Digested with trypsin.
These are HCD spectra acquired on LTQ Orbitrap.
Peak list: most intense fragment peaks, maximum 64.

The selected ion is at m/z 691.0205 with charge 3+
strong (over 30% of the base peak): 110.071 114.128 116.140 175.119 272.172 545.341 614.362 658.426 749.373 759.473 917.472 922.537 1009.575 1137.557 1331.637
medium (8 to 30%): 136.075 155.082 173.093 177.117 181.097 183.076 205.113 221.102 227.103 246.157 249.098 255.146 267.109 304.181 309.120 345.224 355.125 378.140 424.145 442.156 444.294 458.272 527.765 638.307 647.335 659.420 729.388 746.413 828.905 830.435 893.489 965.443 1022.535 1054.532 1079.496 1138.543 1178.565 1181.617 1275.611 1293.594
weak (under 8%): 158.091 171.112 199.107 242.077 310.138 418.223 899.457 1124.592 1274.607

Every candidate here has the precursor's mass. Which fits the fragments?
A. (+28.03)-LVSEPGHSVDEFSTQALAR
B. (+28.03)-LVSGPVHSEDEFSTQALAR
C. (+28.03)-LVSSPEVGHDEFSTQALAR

Answer: C
Matching the b and y ions to the spectrum gives 8 for A, 7 for B and 10 for C.

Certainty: high, 90%
Labelled peaks: immonium H 110.071, a1 114.128, y1-NH3 158.091, y1 175.119, y2 246.157, y7-NH3 729.388, y7 746.413, y15²⁺ 828.905, y8 893.489, y9 1022.535, y10 1137.557, b11 1178.565, y11 1274.607, y11+i 1275.611, y12 1331.637